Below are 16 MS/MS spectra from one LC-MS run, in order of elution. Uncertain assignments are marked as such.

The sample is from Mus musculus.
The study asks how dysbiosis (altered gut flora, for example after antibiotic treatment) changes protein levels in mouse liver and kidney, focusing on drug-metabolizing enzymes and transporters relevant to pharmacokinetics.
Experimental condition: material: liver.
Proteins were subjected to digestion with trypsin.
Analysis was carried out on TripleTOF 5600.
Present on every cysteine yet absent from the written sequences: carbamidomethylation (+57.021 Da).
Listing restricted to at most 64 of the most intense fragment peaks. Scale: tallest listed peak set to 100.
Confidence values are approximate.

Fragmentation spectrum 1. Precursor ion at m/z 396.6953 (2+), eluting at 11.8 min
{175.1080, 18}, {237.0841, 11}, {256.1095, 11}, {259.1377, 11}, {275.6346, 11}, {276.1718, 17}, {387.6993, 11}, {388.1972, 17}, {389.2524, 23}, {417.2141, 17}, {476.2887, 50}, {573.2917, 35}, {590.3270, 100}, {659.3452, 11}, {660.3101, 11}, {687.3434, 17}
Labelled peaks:
| m/z | ion |
|---|---|
| 590.3270 | y(5) |
| 476.2887 | y(4) |
| 573.2917 | y(5)-NH3 |
| 389.2524 | y(3) |
| 276.1718 | y(2) |
| 259.1377 | y(2)-NH3 |
| 659.3452 | y(6)-H2O |
Proposed sequence: DSNSLTR
Chance of being right: 99%
Mods: none
Formula: C30H53N11O14
Precursor mass error: -1.6 ppm
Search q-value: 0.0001
Species: Mus musculus
Order taken from the database: D1-S2, T6-R7

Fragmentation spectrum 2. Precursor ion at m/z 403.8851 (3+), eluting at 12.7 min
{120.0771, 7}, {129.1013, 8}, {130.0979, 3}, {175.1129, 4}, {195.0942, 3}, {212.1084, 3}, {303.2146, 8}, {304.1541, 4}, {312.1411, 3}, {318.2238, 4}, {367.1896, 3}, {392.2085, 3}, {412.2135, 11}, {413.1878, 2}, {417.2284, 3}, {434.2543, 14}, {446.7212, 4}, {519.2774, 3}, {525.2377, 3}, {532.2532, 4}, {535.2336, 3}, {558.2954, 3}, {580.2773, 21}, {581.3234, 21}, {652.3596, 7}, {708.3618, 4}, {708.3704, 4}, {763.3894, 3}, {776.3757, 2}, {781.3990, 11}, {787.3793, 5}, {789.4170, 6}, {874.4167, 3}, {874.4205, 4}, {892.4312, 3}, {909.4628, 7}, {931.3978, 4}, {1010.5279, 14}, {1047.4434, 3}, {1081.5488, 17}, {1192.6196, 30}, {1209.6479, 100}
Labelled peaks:
| m/z | ion |
|---|---|
| 1209.6479 | parent |
| 581.3234 | y(4) |
| 1081.5488 | y(9) |
| 434.2543 | y(3) |
| 412.2135 | b(4)-NH3 |
| 781.3990 | y(6) |
| 303.2146 | y(2) |
| 909.4628 | y(7) |
| 652.3596 | y(5) |
| 446.7212 | y(7)-NH3^2 |
| 417.2284 | y(3)-NH3 |
| 558.2954 | b(5) |
| 892.4312 | y(7)-NH3 |
| 763.3894 | y(6)-H2O |
Proposed sequence: KATQEAFMKR
Chance of being right: 99%
Mods: none
Formula: C52H88N16O15S
Precursor mass error: -0.1 ppm
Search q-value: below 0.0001
Species: Mus musculus
Order taken from the database: A2-T3, K9-R10

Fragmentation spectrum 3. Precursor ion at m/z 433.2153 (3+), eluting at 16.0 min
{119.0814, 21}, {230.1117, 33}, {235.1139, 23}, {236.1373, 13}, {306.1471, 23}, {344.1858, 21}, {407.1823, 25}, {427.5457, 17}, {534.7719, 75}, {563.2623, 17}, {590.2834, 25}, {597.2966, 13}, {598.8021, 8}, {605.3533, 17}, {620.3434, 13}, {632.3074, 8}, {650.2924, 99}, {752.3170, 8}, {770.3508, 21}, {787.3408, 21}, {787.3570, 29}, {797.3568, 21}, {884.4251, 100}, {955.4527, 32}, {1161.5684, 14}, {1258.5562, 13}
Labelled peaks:
| m/z | ion |
|---|---|
| 884.4251 | y(7) |
| 650.2924 | y(5) |
| 534.7719 | y(9)^2 |
| 230.1117 | b(2) |
| 955.4527 | y(8) |
| 787.3570 | y(6) |
| 590.2834 | y(10)-NH3^2 |
| 427.5457 | parent-NH3^3 |
| 563.2623 | y(4) |
| 598.8021 | y(10)^2 |
Proposed sequence: TQLAPHSEQMR
Chance of being right: 99%
Mods: none
Formula: C53H88N18O18S
Precursor mass error: -0.3 ppm
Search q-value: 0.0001
Species: Mus musculus
Order taken from the database: E8-R11

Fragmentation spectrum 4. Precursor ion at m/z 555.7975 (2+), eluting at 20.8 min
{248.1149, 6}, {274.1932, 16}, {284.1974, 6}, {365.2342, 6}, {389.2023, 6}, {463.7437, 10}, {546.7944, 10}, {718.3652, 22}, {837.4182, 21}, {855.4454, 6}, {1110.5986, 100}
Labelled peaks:
| m/z | ion |
|---|---|
| 718.3652 | y(6) |
| 837.4182 | b(8) |
| 463.7437 | y(8)^2 |
| 546.7944 | parent-H2O^2 |
| 855.4454 | y(7) |
Proposed sequence: ALAHSELDVR
Chance of being right: 90%
Mods: none
Formula: C47H79N15O16
Precursor mass error: -2.2 ppm
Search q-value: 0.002
Species: Mus musculus
Order taken from the database: A1-L2, S5-D8, V9-R10

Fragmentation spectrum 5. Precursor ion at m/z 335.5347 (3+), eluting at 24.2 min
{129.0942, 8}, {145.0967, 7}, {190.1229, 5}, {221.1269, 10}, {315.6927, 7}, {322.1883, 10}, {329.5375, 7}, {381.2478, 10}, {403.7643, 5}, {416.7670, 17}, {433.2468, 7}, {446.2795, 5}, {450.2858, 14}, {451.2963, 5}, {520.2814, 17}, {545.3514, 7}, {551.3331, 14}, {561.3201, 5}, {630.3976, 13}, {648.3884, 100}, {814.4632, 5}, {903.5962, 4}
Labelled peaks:
| m/z | ion |
|---|---|
| 648.3884 | y(5) |
| 450.2858 | y(3) |
| 551.3331 | y(4) |
| 145.0967 | a(2) |
| 315.6927 | y(5)-H2O^2 |
Proposed sequence: TAALPTFRK
Chance of being right: 90%
Mods: none
Formula: C46H77N13O12
Precursor mass error: +0.8 ppm
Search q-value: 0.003
Order taken from the database: T1-L4, F7-K9

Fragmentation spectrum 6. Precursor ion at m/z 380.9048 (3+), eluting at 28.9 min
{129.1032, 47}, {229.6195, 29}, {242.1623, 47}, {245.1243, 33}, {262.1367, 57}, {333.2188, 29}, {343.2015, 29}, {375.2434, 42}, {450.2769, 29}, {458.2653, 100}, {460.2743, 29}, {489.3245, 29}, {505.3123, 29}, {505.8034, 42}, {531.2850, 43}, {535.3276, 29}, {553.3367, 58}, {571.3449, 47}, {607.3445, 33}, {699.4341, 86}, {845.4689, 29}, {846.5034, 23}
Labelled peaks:
| m/z | ion |
|---|---|
| 458.2653 | y(4) |
| 699.4341 | y(6) |
| 553.3367 | b(5)-NH3 |
| 262.1367 | y(2) |
| 129.1032 | y(1)-H2O |
| 571.3449 | y(5) |
| 505.8034 | y(9)-NH3^2 |
| 333.2188 | b(6)-H2O^2 |
| 343.2015 | b(3) |
| 450.2769 | y(8)^2 |
| 505.3123 | y(9)-H2O^2 |
Proposed sequence: LQTVKLPVDK
Chance of being right: 99%
Mods: none
Formula: C52H93N13O15
Precursor mass error: +1.0 ppm
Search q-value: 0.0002
Species: Mus musculus
Order taken from the database: L1-Q2, P7-V8, D9-K10

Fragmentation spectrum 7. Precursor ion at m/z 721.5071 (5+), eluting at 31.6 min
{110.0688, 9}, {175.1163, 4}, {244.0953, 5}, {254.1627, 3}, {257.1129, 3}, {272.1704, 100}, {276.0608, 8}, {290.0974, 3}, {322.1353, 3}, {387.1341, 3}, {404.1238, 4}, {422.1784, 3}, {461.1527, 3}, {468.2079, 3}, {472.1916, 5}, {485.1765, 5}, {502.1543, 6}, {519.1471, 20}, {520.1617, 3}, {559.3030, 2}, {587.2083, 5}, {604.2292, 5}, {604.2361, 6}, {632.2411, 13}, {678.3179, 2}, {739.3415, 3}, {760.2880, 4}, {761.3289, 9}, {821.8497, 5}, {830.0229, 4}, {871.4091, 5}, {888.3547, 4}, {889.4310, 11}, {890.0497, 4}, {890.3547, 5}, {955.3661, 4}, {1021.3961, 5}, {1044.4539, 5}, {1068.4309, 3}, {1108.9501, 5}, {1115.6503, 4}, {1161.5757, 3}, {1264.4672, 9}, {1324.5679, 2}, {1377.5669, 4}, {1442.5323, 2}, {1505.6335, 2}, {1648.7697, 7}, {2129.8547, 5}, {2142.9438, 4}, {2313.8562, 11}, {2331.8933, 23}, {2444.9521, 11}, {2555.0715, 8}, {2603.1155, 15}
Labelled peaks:
| m/z | ion |
|---|---|
| 272.1704 | y(2) |
| 519.1471 | b(4) |
| 632.2411 | b(5) |
| 110.0688 | immonium H |
| 276.0608 | b(2) |
| 604.2361 | a(5) |
| 830.0229 | y(22)^3 |
| 2142.9438 | y(19) |
| 760.2880 | b(6) |
| 888.3547 | b(7) |
| 175.1163 | y(1) |
| 404.1238 | b(3) |
| 254.1627 | y(2)-H2O |
| 461.1527 | internal-DSEE |
Proposed sequence: DCQDIQQLDSEENDHQLSGDDEHGSHVQDPR
Chance of being right: 90%
Mods: only the fixed ones
Formula: C142H215N47O62S
Precursor mass error: +4.3 ppm
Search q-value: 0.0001
Species: Mus musculus
Order taken from the database: D1-C2, L8-D9, S10-E12, N13-D29

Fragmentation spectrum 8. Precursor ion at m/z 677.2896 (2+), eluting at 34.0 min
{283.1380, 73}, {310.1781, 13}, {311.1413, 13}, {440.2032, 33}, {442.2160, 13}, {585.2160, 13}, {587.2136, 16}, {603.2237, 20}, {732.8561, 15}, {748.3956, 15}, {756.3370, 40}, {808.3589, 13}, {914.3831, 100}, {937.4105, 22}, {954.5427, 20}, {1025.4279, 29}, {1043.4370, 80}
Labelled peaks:
| m/z | ion |
|---|---|
| 914.3831 | y(8) |
| 1043.4370 | y(9) |
| 756.3370 | y(6) |
| 1025.4279 | y(9)-H2O |
| 310.1781 | y(2) |
| 311.1413 | b(2) |
Proposed sequence: FYEGTADEMYK
Chance of being right: 90%
Mods: none
Formula: C61H84N12O21S
Precursor mass error: +3.8 ppm
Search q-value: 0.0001
Species: Mus musculus
Order taken from the database: F1-Y2, G4-T5, A6-M9, Y10-K11

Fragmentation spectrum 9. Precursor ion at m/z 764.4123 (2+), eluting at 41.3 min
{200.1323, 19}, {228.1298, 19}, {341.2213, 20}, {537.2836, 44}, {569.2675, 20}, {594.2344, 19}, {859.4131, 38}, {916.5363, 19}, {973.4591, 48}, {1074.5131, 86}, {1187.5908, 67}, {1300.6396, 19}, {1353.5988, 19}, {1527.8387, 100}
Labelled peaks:
| m/z | ion |
|---|---|
| 1074.5131 | y(9) |
| 1187.5908 | y(10) |
| 973.4591 | y(8) |
| 859.4131 | y(7) |
| 341.2213 | b(3) |
| 228.1298 | b(2) |
Proposed sequence: NILLTNEQLENAR
Chance of being right: 90%
Mods: none
Formula: C64H110N20O23
Precursor mass error: +3.1 ppm
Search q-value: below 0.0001
Species: Mus musculus
Order taken from the database: N1-I2, E7-R13

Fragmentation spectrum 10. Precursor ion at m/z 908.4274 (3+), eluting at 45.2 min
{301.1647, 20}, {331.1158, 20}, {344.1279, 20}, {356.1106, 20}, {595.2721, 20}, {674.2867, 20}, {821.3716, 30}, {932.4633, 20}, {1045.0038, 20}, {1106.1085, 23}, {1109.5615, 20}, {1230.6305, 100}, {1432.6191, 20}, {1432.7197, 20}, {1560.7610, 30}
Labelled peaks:
| m/z | ion |
|---|---|
| 1230.6305 | y(12) |
| 1560.7610 | y(15) |
| 1045.0038 | y(21)^2 |
| 1432.7197 | y(14) |
Proposed sequence: GTEFAESADAALQSDPALQDAGDTSKK
Chance of being right: 60%
Next best: anything else [40%]

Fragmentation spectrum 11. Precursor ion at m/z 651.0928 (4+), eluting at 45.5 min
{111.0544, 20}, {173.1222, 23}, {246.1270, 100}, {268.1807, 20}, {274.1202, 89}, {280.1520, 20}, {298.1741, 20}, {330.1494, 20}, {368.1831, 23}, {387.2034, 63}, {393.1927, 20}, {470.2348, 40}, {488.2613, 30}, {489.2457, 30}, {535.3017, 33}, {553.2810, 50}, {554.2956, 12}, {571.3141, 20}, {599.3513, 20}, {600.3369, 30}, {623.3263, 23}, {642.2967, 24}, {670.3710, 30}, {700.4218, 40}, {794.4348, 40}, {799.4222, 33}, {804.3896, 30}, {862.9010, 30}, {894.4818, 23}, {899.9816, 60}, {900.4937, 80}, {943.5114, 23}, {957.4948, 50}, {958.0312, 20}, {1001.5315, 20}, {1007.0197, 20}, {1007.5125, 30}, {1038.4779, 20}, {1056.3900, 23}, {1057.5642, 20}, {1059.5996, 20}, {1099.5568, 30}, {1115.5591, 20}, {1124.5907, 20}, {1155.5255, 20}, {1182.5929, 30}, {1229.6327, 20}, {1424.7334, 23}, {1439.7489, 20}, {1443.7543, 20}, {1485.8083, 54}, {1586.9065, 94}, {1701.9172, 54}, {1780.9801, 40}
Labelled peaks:
| m/z | ion |
|---|---|
| 246.1270 | a(2) |
| 1586.9065 | y(14) |
| 274.1202 | b(2) |
| 387.2034 | b(3) |
| 899.9816 | y(16)^2 |
| 1701.9172 | y(15) |
| 1485.8083 | y(13) |
| 957.4948 | y(17)^2 |
| 470.2348 | b(4)-H2O |
| 700.4218 | y(6) |
| 670.3710 | b(6)-H2O |
| 1007.5125 | y(18)^2 isotope |
| 1099.5568 | y(20)-NH3^2 |
| 488.2613 | b(4) |
| 1007.0197 | y(18)^2 |
| 1057.5642 | y(19)^2 |
| 1155.5255 | b(11)-H2O |
Proposed sequence: CLLTTVDPDTGISDRKEPLETLK
Chance of being right: 90%
Mods: only the fixed ones
Formula: C111H189N29O40S
Precursor mass error: +2.1 ppm
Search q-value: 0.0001
Species: Mus musculus
Order taken from the database: C1-L2, G11-E17, P18-K23

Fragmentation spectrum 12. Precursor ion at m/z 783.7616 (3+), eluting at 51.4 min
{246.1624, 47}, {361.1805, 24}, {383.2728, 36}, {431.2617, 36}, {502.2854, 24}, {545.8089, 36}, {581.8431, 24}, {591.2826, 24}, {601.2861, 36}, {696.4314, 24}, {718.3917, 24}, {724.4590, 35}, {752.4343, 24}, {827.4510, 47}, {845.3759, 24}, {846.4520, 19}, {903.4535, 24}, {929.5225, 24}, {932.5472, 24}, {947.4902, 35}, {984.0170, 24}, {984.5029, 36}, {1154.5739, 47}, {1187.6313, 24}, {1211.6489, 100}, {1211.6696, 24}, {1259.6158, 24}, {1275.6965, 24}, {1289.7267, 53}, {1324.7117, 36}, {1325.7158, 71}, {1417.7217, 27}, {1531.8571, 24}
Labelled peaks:
| m/z | ion |
|---|---|
| 1289.7267 | b(12) |
| 383.2728 | b(3) |
| 431.2617 | b(7)^2 |
| 545.8089 | b(10)^2 |
| 724.4590 | b(6) |
| 947.4902 | y(9) |
| 1417.7217 | y(14) |
| 361.1805 | y(3) |
| 502.2854 | b(9)^2 |
| 752.4343 | b(14)^2 |
| 932.5472 | b(8) |
| 984.0170 | y(19)^2 |
Proposed sequence: RLIPPFHAASAQLTSLVDADAR
Chance of being right: 90%
Mods: none
Formula: C104H169N31O31
Precursor mass error: +1.2 ppm
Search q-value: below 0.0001
Species: Mus musculus
Order taken from the database: R1-I3, P4-F6, A11-Q12, S15-A19, D20-R22

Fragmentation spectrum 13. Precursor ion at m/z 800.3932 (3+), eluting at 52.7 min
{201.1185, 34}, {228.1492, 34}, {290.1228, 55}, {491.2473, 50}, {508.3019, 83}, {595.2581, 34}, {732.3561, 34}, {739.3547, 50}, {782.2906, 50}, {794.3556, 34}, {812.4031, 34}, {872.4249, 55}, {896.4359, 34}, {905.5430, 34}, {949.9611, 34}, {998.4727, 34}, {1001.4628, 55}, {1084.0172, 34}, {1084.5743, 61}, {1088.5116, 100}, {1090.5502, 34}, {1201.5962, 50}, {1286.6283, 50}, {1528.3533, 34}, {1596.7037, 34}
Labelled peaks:
| m/z | ion |
|---|---|
| 1088.5116 | y(9) |
| 508.3019 | y(4) |
| 872.4249 | y(7) |
| 1001.4628 | y(8) |
| 1201.5962 | y(10) |
| 998.4727 | b(9) |
Proposed sequence: TPEQCPSVVSLLSESYNPHVR
Chance of being right: 90%
Mods: only the fixed ones
Formula: C103H163N29O35S
Precursor mass error: -0.4 ppm
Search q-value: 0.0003
Species: Mus musculus
Order taken from the database: T1-V9, S10-L11, S15-N17, P18-R21

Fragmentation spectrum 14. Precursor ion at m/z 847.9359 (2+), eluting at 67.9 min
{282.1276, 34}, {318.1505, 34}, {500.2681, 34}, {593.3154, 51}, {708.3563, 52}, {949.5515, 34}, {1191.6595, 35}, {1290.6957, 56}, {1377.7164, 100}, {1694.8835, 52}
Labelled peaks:
| m/z | ion |
|---|---|
| 1377.7164 | y(13) |
| 1290.6957 | y(12) |
| 708.3563 | y(6) |
| 318.1505 | b(3) |
Proposed sequence: M[Oxidation]GISVLEALGDGEFIK
Chance of being right: 60%
Next best: anything else [40%]

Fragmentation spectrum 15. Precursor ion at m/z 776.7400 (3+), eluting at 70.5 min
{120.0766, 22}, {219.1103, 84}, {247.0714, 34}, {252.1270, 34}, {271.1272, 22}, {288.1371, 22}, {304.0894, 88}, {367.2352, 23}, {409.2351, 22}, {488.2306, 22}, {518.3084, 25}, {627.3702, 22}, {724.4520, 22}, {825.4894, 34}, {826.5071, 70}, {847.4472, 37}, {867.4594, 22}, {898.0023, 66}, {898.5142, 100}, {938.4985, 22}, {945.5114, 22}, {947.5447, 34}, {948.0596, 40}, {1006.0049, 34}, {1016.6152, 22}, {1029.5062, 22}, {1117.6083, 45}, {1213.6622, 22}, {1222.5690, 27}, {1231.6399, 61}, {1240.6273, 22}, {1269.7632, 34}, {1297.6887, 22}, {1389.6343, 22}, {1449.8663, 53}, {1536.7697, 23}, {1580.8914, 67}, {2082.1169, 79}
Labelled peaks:
| m/z | ion |
|---|---|
| 304.0894 | b(3) |
| 2082.1169 | y(19) |
| 1580.8914 | y(14) |
| 898.0023 | y(16)^2 |
| 1231.6399 | y(11) |
| 1117.6083 | y(10) |
| 247.0714 | b(2) |
| 947.5447 | y(17)^2 |
| 288.1371 | internal-GMV |
| 945.5114 | y(8) |
| 1213.6622 | y(11)-H2O |
Proposed sequence: DMGMVTILVHNTASALRELEK
Chance of being right: 90%
Mods: none
Formula: C99H170N28O32S2
Precursor mass error: +0.2 ppm
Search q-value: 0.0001
Species: Mus musculus
Order taken from the database: D1-M2, T6-I7, L8-H10, T12-A13, S14-K21

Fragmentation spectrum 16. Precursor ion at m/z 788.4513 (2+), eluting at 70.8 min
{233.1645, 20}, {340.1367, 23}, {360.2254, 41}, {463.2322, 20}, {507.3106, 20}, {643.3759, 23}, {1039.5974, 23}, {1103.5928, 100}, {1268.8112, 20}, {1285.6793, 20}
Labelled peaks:
| m/z | ion |
|---|---|
| 1103.5928 | y(9) |
| 360.2254 | b(3) |
| 1039.5974 | y(9)-CH4SO |
Proposed sequence: IVFIPLLM[Oxidation]LCNVK
Chance of being right: 60%
Next best: anything else [40%]